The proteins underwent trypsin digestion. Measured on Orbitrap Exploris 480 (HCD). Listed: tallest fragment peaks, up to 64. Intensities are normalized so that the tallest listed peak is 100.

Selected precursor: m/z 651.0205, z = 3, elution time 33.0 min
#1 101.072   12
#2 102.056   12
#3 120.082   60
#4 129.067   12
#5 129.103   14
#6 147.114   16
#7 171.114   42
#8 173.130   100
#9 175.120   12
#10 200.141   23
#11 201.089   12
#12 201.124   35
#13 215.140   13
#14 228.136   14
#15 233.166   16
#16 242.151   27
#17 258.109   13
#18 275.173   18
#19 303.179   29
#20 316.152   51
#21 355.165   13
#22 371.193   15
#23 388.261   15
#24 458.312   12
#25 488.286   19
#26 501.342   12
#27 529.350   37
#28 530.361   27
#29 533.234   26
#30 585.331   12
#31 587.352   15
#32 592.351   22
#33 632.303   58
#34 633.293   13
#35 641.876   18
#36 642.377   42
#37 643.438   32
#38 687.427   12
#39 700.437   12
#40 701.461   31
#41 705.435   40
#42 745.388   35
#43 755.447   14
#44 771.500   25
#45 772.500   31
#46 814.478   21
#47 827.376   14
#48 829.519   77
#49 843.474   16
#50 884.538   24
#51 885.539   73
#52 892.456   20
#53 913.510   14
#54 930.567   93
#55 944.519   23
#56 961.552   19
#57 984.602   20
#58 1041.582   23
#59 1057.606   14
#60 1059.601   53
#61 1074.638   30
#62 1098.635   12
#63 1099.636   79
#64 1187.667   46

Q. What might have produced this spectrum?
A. EVIHILPQEFIVDDQR - secure, 99%

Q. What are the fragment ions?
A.
mz,ion
101.072,Q immonium
102.056,a1
120.082,F immonium
175.120,y1
201.124,a2
303.179,y2
355.165,int(PQE)
533.234,y4
592.351,b5
632.303,y5
687.427,b6-H2O
705.435,b6
745.388,y6
892.456,y7
913.510,b8-NH3
1041.582,b9-H2O
1059.601,b9
Probably mixed in: IGAETGASILLGAK [z=2] - y1 147.114, b2 171.114, b3 242.151, y3 275.173, b4 371.193, y4 388.261, y5 501.342, y7 701.461, y8 772.500, y9 829.519, y10 930.567, y13 1187.667